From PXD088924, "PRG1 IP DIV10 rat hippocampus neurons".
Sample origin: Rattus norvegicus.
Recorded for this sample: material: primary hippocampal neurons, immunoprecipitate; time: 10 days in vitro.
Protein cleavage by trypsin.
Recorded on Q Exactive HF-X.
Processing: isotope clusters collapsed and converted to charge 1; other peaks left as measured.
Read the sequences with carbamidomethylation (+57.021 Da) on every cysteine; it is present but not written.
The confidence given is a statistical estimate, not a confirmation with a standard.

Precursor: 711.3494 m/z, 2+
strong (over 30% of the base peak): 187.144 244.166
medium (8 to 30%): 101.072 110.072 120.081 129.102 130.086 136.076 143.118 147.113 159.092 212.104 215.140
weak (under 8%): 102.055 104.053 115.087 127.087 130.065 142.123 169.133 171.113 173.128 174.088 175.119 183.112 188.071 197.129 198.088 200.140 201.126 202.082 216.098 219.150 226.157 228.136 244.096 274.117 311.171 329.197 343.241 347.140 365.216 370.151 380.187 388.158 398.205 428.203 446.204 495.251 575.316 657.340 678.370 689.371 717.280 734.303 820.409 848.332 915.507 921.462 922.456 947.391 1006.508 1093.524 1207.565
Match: TINSWMNTMVPK - confident
PTMs: none; Chemical formula: C62H100N16O18S2; Matched intensity: 62%; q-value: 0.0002; Organism: Rattus norvegicus
Peak identities:
mz,ion
187.144,a2
244.166,y2
215.140,b2
129.102,y1-H2O
147.113,y1
159.092,imm W
130.086,y1-NH3
347.140,int(MNT)
311.171,b3-H2O
226.157,y2-H2O
202.082,int(NS)
820.409,y7
1207.565,y10
216.098,int(NT)
200.140,int(IN-CO)
228.136,int(IN)
689.371,y6
343.241,y3
104.053,imm M
174.088,int(NS-CO)
398.205,b4-H2O
198.088,int(NT-H2O)
197.129,b2-H2O
575.316,y5
1093.524,y9